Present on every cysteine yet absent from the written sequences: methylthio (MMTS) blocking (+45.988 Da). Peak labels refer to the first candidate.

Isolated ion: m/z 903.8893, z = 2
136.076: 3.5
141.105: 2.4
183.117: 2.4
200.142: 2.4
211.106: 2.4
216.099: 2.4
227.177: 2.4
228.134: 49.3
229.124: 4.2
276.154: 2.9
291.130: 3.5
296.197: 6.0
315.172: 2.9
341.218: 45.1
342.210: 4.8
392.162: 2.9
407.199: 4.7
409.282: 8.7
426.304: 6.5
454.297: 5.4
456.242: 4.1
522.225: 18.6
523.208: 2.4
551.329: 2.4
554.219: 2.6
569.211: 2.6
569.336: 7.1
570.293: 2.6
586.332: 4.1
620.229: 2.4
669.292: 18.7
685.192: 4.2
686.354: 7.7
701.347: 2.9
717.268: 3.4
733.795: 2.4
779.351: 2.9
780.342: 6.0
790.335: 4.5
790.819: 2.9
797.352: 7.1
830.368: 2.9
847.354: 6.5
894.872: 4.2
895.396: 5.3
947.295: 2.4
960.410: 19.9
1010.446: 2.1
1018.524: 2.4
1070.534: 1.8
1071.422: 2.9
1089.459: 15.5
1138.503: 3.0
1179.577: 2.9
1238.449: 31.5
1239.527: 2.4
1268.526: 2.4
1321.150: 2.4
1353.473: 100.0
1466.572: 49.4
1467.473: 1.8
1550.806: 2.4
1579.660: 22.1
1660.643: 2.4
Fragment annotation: immonium Y = 136.076, a2 = 200.142, b2-17 = 211.106, internal-LL = 227.177, b2 = 228.134, y2 = 276.154, b3 = 341.218, y3 = 407.199, a4 = 426.304, b4 = 454.297, internal-NLLD = 456.242, y4 = 522.225, b5-18 = 551.329, internal-YQFD = 554.219, b5 = 569.336, y5 = 669.292, y11^2 = 733.795, y6-18 = 779.351, y6-17 = 780.342, y12^2 = 790.335, y6 = 797.352, b7-17 = 830.368, b7 = 847.354, parent-18^2 = 894.872, parent-17^2 = 895.396, y7 = 960.410, b8 = 1010.446, y8-18 = 1071.422, y8 = 1089.459, b9 = 1138.503, y9 = 1238.449, b10-17 = 1268.526, y10 = 1353.473, y11 = 1466.572, y12 = 1579.660, b13 = 1660.643
Assignment: INLLDCEYQFDMEK
ID confidence: very high
Mods: only the fixed ones; Molecular formula: C78H119N17O26S3; Mass error: -1.9 ppm; Protein: PSP1 C-terminal domain-containing protein (Tb05.30F7.270, Q57VG4); Stretches of unproven order: I1-N2

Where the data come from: Species of origin: Trypanosoma brucei. Sample conditions: genotype: PIH1D1 RNAi knockdown. Cleaved with trypsin. MS used: TripleTOF 5600.